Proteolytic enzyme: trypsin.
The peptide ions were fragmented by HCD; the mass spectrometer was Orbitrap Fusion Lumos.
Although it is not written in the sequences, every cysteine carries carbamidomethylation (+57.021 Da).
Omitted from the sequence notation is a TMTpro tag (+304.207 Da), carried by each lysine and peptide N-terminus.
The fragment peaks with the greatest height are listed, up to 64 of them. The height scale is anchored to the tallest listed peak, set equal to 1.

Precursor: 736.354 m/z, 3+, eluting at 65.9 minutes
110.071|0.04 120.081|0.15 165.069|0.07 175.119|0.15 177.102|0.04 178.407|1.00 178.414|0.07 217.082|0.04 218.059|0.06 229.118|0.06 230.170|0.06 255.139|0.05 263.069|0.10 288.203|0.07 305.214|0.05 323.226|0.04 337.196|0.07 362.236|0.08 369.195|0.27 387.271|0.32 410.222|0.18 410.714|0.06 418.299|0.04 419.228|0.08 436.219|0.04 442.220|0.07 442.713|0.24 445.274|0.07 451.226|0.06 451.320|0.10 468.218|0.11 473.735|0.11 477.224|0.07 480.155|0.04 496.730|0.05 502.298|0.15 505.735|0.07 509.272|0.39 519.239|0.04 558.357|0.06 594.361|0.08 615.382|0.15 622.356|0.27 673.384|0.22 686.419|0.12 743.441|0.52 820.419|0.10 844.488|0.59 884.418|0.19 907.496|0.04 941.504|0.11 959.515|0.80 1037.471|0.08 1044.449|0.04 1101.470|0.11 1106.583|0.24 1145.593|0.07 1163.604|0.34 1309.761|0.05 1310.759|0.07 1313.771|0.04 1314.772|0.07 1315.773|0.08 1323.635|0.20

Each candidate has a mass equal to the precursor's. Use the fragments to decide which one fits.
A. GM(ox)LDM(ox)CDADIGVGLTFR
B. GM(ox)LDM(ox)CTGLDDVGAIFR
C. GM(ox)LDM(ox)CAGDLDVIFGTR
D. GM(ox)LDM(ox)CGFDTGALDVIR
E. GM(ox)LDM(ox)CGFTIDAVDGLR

Select D (GM(ox)LDM(ox)CGFDTGALDVIR).

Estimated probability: 0.99
What each peak is: [(120.08, "immonium F"), (175.12, "y1"), (217.08, "int(DT)"), (218.06, "int(CG)"), (229.12, "int(LD)"), (263.07, "int(DM(ox))"), (288.20, "y2"), (305.21, "intact tag"), (362.24, "b1"), (387.27, "y3"), (445.27, "b2-CH4SO"), (480.16, "int(CGFD)"), (502.30, "y4"), (509.27, "b2"), (558.36, "b3-CH4SO"), (594.36, "a3"), (615.38, "y5"), (622.36, "b3"), (673.38, "b4-CH4SO"), (686.42, "y6"), (743.44, "y7"), (820.42, "b5-CH4SO"), (844.49, "y8"), (884.42, "b5"), (941.50, "y9-H2O"), (959.52, "y9"), (1037.47, "b7-CH4SO"), (1044.45, "b6"), (1101.47, "b7"), (1106.58, "y10"), (1145.59, "y11-H2O"), (1163.60, "y11"), (1323.64, "y12")]